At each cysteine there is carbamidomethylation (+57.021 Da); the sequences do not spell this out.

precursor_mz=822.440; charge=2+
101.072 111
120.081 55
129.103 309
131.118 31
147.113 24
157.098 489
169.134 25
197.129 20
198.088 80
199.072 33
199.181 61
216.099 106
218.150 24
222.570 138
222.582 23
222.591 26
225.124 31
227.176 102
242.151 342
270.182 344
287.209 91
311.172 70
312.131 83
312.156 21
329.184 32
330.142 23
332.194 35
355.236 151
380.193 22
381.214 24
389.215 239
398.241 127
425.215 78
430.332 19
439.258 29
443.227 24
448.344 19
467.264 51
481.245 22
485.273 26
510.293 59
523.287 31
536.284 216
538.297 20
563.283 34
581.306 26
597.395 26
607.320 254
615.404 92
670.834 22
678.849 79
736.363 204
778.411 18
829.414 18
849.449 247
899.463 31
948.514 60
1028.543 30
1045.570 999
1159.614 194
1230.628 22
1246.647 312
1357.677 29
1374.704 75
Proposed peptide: (carb)-LLQSNPVLEAFGNAK - near certain, 99%
Modifications: carbamylation on the N-terminus | Chemical formula: C73H118N20O23 | Monoisotopic mass: 1642.8679 Da | Intensity explained: 83% | Measured neutral mass: 1642.865 Da
What each peak is: 101.072 is Q immonium; 120.081 is F immonium; 129.103 is a1; 147.113 is y1; 157.098 is b1; 169.134 is int(PV-28); 197.129 is int(PV); 198.088 is int(QS-18); 216.099 is int(QS); 218.150 is y2; 242.151 is int(LQ); 270.182 is b2; 311.172 is int(NPV); 312.131 is int(QSN-18); 329.184 is int(LQS); 330.142 is int(QSN); 332.194 is y3; 381.214 is b3-17; 389.215 is y4; 398.241 is b3; 439.258 is int(PVLE); 443.227 is int(LQSN); 467.264 is b4-18; 485.273 is b4; 510.293 is int(PVLEA); 523.287 is y10^2+; 536.284 is y5; 581.306 is b5-18; 607.320 is y6; 678.849 is y13-18^2+; 736.363 is y7; 778.411 is b7-17; 849.449 is y8; 948.514 is y9; 1028.543 is y10-17; 1045.570 is y10; 1159.614 is y11; 1246.647 is y12; 1357.677 is y13-17; 1374.704 is y13

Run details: The sample analysed here came from Homo sapiens. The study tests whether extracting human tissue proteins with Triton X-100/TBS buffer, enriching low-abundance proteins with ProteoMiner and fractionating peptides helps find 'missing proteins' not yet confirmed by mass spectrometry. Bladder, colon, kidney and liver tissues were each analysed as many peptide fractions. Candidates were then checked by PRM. The sample: material: kidney tissue; method: LC-MS/MS, Q Exactive HF. The spectra were recorded with HCD fragmentation.